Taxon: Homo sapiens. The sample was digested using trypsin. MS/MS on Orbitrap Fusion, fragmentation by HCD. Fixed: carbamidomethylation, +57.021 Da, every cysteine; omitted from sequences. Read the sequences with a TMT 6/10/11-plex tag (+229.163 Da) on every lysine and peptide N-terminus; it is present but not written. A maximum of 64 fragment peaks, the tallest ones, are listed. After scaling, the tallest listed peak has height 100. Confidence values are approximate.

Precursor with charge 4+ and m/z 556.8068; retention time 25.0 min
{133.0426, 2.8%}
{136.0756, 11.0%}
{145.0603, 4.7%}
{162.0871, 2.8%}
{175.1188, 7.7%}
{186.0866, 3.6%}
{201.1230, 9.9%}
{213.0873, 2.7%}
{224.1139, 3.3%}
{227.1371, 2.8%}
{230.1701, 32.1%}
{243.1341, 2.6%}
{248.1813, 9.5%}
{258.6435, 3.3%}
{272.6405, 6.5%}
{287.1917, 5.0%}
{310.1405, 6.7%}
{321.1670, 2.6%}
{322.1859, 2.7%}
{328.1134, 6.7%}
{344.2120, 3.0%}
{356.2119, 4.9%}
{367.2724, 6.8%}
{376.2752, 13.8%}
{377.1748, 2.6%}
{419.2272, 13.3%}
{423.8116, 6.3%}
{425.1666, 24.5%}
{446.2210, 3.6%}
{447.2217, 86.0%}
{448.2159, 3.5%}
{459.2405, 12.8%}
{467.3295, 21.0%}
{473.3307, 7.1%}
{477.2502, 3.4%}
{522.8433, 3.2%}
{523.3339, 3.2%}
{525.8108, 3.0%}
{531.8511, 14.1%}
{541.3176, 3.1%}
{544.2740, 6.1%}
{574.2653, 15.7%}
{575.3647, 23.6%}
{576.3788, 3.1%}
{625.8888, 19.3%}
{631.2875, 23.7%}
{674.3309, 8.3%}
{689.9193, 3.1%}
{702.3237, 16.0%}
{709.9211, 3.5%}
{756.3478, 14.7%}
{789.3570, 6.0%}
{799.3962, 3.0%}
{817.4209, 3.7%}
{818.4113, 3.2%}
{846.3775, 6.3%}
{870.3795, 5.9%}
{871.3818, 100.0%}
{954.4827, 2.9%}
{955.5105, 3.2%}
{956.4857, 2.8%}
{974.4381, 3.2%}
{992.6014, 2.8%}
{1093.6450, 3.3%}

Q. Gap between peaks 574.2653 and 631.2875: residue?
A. Gap 57.0222: glycine (G), residue mass 57.0215.

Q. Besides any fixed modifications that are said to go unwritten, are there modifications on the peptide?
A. Yes, the peptide bears deamidation on N3.

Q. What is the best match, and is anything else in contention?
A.
#1 NDN[Deamidated]GASGQTSESIKK [confident, 99%]

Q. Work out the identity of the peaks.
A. cleaved tag at 230.1701 | b4 at 631.2875 | y6++ at 575.3647 | y4++ at 467.3295 | y7++ at 625.8888 | b5 at 702.3237 | b3 at 574.2653 | y5++ at 531.8511 | y1 at 376.2752 | b2 at 459.2405 | a5 at 674.3309 | y2++ at 367.2724 | y3++ at 423.8116 | b7 at 846.3775 | b6 at 789.3570 | y9-NH3++ at 709.9211 | y5-H2O++ at 522.8433 | y5-NH3++ at 523.3339 | b8 at 974.4381 | y8++ at 689.9193 | b1 at 344.2120

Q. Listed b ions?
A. b1, b2, b3, b4, b5, b6, b7 and b8.

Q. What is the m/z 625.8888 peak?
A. For m/z 625.8888, the assignment is y7++: the last 7 residues (TSESIKK), charge 2+.